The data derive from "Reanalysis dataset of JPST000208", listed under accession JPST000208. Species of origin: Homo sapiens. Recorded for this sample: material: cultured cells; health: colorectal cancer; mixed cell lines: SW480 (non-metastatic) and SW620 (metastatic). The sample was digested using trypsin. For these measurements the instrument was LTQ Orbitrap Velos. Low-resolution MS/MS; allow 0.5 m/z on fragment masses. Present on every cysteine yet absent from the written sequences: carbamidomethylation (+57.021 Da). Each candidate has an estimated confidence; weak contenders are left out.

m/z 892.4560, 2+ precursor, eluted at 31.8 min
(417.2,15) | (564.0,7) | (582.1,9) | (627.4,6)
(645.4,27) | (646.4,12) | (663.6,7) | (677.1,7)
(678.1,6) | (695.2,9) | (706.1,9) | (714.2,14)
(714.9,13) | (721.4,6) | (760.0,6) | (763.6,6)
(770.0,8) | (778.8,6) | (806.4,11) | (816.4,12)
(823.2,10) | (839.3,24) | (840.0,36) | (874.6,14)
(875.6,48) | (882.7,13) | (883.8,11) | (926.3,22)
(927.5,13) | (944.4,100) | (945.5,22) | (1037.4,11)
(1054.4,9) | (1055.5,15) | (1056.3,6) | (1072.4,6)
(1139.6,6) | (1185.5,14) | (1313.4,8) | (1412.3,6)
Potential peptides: {"NLENGALQPSDLDRNK": "very strong"}
Modified residues: none; Calculated mass: 1782.8860 Da; Matched intensity: 63%; Protein: Serine/threonine-protein kinase 24 (STK24, Q9Y6E0)
Fragment matches:
| m/z | ion |
|---|---|
| 944.4 | y8 |
| 840.0 | b8 |
| 645.4 | y5 |
| 926.3 | y8-H2O |
| 945.5 | y8 isotope |
| 1055.5 | y9-NH3 |
| 417.2 | y3 |
| 714.2 | y13²⁺ |
| 1185.5 | y10 |
| 927.5 | y8-H2O isotope |
| 646.4 | y5 isotope |
| 823.2 | b8-NH3 |
| 695.2 | b7-NH3 |
| 582.1 | b6-NH3 |
| 1054.4 | y9-H2O |
| 770.0 | y14-H2O²⁺ |
| 1313.4 | y12 |
| 1056.3 | y9-NH3 isotope |
| 627.4 | y5-H2O |
| 778.8 | y14²⁺ |
| 1139.6 | b11 |
| 1072.4 | y9 |